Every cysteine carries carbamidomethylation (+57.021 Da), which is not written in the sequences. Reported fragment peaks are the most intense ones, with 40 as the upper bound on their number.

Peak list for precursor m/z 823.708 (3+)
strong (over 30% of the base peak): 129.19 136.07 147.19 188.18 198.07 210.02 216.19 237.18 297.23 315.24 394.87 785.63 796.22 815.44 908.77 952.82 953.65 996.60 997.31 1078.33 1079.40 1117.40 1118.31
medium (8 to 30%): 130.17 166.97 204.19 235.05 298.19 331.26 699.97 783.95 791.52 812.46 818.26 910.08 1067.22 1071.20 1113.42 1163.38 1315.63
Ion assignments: 147.19 -> y(1), 1315.63 -> y(10), 952.82 -> y(16)++, 996.60 -> y(17)++, 1078.33 -> y(18)++, 216.19 -> b(2), 315.24 -> b(3), 129.19 -> y(1)-H2O, 297.23 -> b(3)-H2O, 188.18 -> a(2), 136.07 -> immonium Y
Assignment: NTVYSSSGVCVLYECKDQTMK [90%]
PTMs: only the fixed ones
Chemical formula: C103H165N27O37S3
Intensity explained: 37%

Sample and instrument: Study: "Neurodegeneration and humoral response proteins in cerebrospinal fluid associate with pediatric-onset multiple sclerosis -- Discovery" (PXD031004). Source species: Homo sapiens. Cleavage enzyme: trypsin. Data acquired on Orbitrap Fusion. Low-resolution MS/MS; allow 0.5 m/z on fragment masses.